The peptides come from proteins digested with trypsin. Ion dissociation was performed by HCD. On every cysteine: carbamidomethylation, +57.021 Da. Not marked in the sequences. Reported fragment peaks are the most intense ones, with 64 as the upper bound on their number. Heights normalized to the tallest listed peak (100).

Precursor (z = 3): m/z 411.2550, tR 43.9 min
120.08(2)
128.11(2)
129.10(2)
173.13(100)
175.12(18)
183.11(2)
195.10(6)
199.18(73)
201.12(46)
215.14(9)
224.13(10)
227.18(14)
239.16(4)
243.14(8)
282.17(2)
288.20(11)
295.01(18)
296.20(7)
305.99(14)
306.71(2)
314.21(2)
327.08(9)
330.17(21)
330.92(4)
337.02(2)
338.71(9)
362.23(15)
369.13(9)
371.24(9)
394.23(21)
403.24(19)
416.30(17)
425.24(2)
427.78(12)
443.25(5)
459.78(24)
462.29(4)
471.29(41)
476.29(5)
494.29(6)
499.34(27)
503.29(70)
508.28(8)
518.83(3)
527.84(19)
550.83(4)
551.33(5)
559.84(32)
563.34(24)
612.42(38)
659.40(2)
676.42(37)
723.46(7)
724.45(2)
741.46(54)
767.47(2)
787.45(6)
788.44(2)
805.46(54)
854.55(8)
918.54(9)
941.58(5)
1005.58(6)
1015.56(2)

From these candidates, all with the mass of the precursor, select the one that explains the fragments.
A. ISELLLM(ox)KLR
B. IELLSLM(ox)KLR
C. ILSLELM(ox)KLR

C

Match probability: 0.99
Explained peaks: y1 +R 175.12, y2 +L 288.20, y3 +K 416.30, y4 +M(ox) 563.34, y4(2+) 282.17, y5 +L 676.42, y5(2+) 338.71, y6 +E 805.46, y6(2+) 403.24, y7 +L 918.54, y7(2+) 459.78, y8 +S 1005.58, y8(2+) 503.29, y9(2+) +L 559.84, b2 +IL 227.18, b3 +S 314.21, y4-CH4SO 499.34, y5-CH4SO 612.42, y5-CH4SO(2+) 306.71, y6-CH4SO 741.46, y6-H2O 787.45, y6-NH3 788.44, y6-CH4SO(2+) 371.24, y6-H2O(2+) 394.23, y7-CH4SO 854.55, y7-CH4SO(2+) 427.78, y8-CH4SO 941.58, y8-CH4SO(2+) 471.29, y8-H2O(2+) 494.29, y9-CH4SO(2+) 527.84, y9-H2O(2+) 550.83, b3-H2O 296.20, a2 199.18, internal-LS-CO 173.13, internal-LS-H2O 183.11, internal-LS 201.12, internal-LE-CO 215.14, internal-LE 243.14, internal-SLE 330.17, internal-LSLE 443.25, y9-H2O(2+) 13C 551.33